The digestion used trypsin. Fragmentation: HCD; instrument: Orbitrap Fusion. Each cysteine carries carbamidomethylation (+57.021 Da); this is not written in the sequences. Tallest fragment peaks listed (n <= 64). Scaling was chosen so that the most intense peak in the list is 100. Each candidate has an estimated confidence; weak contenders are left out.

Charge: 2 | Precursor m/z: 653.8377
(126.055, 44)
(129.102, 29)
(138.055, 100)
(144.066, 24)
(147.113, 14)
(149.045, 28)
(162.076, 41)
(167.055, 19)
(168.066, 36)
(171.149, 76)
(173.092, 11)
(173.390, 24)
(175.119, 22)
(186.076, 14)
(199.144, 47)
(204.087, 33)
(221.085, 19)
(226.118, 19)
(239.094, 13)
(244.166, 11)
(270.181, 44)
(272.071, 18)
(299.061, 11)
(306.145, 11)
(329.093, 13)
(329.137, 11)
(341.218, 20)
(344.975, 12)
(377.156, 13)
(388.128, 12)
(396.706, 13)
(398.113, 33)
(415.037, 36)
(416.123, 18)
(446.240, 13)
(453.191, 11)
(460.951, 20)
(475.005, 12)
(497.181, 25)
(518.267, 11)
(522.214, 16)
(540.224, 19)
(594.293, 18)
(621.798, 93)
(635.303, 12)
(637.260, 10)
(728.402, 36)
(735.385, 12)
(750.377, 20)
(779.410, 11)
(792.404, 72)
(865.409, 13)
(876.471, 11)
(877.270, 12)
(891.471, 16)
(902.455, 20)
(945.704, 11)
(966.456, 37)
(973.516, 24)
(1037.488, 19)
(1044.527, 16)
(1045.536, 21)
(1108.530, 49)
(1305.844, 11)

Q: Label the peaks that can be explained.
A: y1-H2O (129.102) | y1 (147.113) | a2 (171.149) | b2 (199.144) | b3 (270.181) | b4 (341.218) | y5 (594.293) | y7 (750.377) | y8 (865.409) | y9-CH4SO (902.455) | y9 (966.456) | y10 (1037.488) | y11-CH4SO (1044.527) | y11-CH4SO isotope (1045.536) | y11 (1108.530)

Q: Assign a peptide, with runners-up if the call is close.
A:
#1 VVAATDGVM(ox)AQTK | almost certain, 99%

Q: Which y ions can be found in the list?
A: y1, y5, y7, y8, y9, y10 and y11.

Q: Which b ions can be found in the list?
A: b2, b3 and b4.